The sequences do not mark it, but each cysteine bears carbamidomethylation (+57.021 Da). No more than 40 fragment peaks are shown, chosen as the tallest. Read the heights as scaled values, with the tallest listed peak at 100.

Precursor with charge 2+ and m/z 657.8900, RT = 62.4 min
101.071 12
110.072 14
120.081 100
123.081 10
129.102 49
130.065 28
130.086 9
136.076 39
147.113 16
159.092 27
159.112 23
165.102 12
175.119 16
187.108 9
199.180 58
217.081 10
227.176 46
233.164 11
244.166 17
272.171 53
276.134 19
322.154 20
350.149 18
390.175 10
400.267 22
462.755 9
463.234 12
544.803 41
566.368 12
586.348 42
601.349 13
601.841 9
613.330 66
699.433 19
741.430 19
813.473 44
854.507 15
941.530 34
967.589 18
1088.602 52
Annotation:
  175.119 y1
  272.171 y2
  400.267 y3
  586.348 y4
  699.433 y5
  813.473 y6
  941.530 y7
  1088.602 y8
  544.803 y8++
  601.349 y9++
  227.176 b2
  462.755 y7-NH3++
  199.180 a2
  276.134 int. FQ
  390.175 int. FQN
  101.071 imm. Q
  120.081 imm. F
  159.092 imm. W
Leading candidate: LLFQNLWKPR
Confidence: 0.99
Could also be: none in contention
Modifications: none | Chemical formula: C64H99N17O13 | Calculated mass: 1313.7608 Da | Share of listed intensity explained: 59% | Backbone bonds with an ion: 9 of 9 | Source protein: Eukaryotic translation initiation factor 4E type 2 (EIF4E2, O60573) | Protein positions: 232-241 | Species: Homo sapiens | Neutral mass: 1313.765 Da | Order taken from the database: none

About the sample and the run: Sample origin: Homo sapiens. Sample details: tag: FLAG. Digested with trypsin. Spectra were acquired by HCD fragmentation.